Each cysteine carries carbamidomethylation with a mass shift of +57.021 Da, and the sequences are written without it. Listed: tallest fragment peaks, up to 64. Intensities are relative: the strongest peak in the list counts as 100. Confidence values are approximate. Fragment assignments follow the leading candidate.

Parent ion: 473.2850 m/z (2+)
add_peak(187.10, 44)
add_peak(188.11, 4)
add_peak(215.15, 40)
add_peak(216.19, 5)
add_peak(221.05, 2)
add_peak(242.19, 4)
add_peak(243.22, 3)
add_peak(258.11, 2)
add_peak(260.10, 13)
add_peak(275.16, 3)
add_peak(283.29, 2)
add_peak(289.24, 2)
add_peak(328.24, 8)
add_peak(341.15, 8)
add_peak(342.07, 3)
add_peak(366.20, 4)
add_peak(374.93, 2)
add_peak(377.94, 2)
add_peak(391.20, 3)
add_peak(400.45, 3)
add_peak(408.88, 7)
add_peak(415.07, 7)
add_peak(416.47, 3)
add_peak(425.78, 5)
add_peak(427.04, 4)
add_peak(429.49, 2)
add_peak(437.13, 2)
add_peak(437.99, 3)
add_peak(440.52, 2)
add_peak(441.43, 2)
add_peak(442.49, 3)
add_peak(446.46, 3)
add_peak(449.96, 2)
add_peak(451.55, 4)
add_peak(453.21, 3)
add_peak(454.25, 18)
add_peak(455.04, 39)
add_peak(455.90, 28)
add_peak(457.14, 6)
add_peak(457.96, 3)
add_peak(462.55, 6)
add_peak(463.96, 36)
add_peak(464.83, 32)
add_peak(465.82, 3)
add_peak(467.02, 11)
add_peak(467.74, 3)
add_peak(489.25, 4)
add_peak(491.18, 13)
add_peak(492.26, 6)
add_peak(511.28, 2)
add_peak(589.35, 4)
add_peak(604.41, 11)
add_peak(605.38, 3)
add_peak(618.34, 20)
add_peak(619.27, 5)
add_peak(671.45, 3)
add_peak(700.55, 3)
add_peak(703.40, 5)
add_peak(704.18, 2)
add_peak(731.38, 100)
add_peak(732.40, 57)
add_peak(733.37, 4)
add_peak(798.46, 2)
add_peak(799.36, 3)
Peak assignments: y2 +QK at 275.16 | y4 +TL at 489.25 | y5 +E at 618.34 | y6 +L at 731.38 | b2 +TL at 215.15 | b3 +L at 328.24 | b6 +ETL at 671.45 | b7 +Q at 799.36 | y2-NH3 at 258.11 | a2 at 187.10 | precursor-H2O++ at 463.96 | y5 iso1 at 619.27 | y6 iso1 at 732.40
Sequence: TLLETLQK
Estimated confidence: 60%
Other possibilities: none close
Neutral mass: 944.555 Da

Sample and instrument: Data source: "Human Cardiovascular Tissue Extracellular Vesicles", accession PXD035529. Sample conditions: organism: Homo sapiens; material: aortic valve tissue extracellular vesicles. Proteins were cut into peptides with trypsin. The instrument was Orbitrap Fusion Lumos, and the fragmentation method was CID. Fragment m/z values are accurate only to about 0.5.